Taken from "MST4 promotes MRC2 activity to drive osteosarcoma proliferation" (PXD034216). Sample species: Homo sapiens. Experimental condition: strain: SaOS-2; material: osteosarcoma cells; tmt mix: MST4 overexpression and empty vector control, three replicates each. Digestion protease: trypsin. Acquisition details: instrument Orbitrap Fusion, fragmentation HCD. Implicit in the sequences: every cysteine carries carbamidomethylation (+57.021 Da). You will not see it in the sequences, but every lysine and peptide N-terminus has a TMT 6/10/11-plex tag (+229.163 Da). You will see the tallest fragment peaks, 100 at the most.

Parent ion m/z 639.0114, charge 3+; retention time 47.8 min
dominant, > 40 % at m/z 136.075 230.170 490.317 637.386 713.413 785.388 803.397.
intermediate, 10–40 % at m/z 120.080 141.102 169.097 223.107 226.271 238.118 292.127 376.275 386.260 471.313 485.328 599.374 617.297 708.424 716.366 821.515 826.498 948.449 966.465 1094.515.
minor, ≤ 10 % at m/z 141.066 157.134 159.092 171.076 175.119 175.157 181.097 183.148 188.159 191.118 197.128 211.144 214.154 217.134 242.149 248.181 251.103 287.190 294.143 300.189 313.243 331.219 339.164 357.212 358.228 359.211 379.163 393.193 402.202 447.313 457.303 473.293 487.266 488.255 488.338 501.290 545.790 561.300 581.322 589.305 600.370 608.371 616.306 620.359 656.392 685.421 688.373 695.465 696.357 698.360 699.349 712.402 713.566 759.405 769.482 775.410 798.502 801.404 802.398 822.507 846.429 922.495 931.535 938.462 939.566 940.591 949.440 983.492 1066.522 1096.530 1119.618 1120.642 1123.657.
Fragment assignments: 120.080 = imm F, 136.075 = imm Y, 214.154 = internal QL-CO, 223.107 = internal SY-CO, 230.170 = cleaved tag, 242.149 = internal QL, 251.103 = internal SY, 292.127 = internal YQ, 331.219 = a1, 359.211 = b1, 376.275 = y1, 379.163 = internal SYQ, 473.293 = y2-NH3, 488.255 = b2, 490.317 = y2, 589.305 = a3, 617.297 = b3, 620.359 = y3-NH3, 637.386 = y3, 688.373 = a4, 698.360 = b4-H2O, 708.424 = y4, 716.366 = b4, 785.388 = b5-H2O, 803.397 = b5, 821.515 = y5, 938.462 = a6, 948.449 = b6-H2O, 966.465 = b6, 1066.522 = a7, 1094.515 = b7
ID: EEEVSYQLAFNK, probability 99%
Mods: only the fixed ones | Elemental formula: C81[13C]8H137N17[15N]2O27 | Calculated monoisotopic mass: 1914.0140 Da | Mass error: -0.9 ppm | Share of listed intensity explained: 62% | Precursor neutral mass: 1914.012 Da | Residues whose order the peaks leave open: none